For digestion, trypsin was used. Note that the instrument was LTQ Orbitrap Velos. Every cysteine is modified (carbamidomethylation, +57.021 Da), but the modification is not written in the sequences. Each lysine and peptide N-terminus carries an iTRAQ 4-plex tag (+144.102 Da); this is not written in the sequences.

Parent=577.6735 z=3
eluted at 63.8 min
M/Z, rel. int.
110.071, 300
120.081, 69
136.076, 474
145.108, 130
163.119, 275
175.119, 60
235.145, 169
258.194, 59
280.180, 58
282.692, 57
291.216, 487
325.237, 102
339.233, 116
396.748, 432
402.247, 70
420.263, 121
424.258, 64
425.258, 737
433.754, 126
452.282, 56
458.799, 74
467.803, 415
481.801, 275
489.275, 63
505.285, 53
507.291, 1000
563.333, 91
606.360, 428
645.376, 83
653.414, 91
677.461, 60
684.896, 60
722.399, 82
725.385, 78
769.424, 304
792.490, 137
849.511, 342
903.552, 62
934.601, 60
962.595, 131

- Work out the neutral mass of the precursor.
  1729.999 Da; that is (m/z − 1.00728) times 3.

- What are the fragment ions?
  m/z 120.081: immonium F
m/z 136.076: immonium Y
m/z 282.692: b2^2+
m/z 291.216: y1
m/z 339.233: b3^2+
m/z 396.748: b4^2+
m/z 402.247: y2-18
m/z 420.263: y2
m/z 425.258: b5^2+
m/z 481.801: b6^2+
m/z 489.275: y3-18
m/z 507.291: y3
m/z 563.333: b7^2+
m/z 606.360: y4
m/z 677.461: b3
m/z 769.424: y5
m/z 792.490: b4
m/z 849.511: b5
m/z 934.601: a6
m/z 962.595: b6

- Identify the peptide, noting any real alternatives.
  KFLDGIYVSEK
Probability correct: 0.99
Other possibilities: none close

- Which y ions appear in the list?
  y1, y2, y3, y4 and y5.

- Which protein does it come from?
  Large ribosomal subunit protein uL6 (RPL9, P32969), residues 174 to 184.

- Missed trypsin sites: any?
  Uncut after K1; total 1.